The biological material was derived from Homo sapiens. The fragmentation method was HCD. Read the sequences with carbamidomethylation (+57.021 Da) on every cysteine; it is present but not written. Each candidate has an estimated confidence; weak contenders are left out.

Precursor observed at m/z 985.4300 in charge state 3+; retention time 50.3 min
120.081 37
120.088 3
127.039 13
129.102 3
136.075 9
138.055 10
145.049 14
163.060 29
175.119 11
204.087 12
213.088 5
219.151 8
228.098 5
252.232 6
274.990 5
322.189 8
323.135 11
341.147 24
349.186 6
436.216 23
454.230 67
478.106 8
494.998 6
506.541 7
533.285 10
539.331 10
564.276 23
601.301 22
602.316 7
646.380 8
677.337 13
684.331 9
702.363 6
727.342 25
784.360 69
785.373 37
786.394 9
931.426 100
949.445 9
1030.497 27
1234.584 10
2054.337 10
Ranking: {"SGTFYVNTDRDDDYAGFVFGYQSSSR": 0.90}
Mods: none; Intensity explained: 47%; Backbone bonds with an ion: 9 of 25; Protein: Thrombospondin-2 (THBS2, P35442); Protein positions: 1011-1036; Taxon: Homo sapiens; Observed mass: 2953.268 Da
Matched peaks: 931.43 y8+ | 784.36 y7+ | 120.08 Imm-F | 1030.50 y9+ | 727.34 y6+ | 564.28 y5+ | 436.22 y4+ | 175.12 y1+ | 1234.58 y11+ | 136.08 Imm-Y | 349.19 y3+ | 228.10 b3-H2O+